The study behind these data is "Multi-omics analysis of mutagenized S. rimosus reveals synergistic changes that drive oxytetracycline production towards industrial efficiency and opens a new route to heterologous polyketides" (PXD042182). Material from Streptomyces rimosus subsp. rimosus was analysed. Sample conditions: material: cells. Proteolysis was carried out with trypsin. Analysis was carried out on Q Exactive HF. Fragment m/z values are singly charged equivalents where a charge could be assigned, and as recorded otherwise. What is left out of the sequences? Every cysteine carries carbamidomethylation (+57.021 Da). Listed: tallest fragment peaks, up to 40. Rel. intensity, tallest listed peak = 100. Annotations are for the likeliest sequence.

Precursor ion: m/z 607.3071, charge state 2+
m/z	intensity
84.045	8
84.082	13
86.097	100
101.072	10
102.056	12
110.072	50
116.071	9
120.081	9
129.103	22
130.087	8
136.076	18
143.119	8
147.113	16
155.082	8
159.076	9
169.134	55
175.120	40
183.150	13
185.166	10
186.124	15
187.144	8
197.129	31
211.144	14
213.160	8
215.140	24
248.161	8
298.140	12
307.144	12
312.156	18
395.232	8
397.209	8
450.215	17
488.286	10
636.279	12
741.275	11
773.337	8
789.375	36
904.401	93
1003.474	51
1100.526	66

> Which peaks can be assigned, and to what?
175.120,y1
488.286,y4
789.375,y7
904.401,y8
1003.474,y9
1100.526,y10
211.144,b2
183.150,a2
169.134,internal-PV-CO
197.129,internal-PV
312.156,internal-PVD
84.045,imm E-H2O
86.097,imm L/I
102.056,imm E

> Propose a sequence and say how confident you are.
IPVDGEDEIAR
Chance of being right: 99%

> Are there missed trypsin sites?
Zero missed sites.

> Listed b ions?
b2.

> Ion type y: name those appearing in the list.
y1, y4, y7, y8, y9 and y10.

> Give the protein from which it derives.
histidine kinase (mprB2, A0ABY3Z0E5), residues 241 to 251.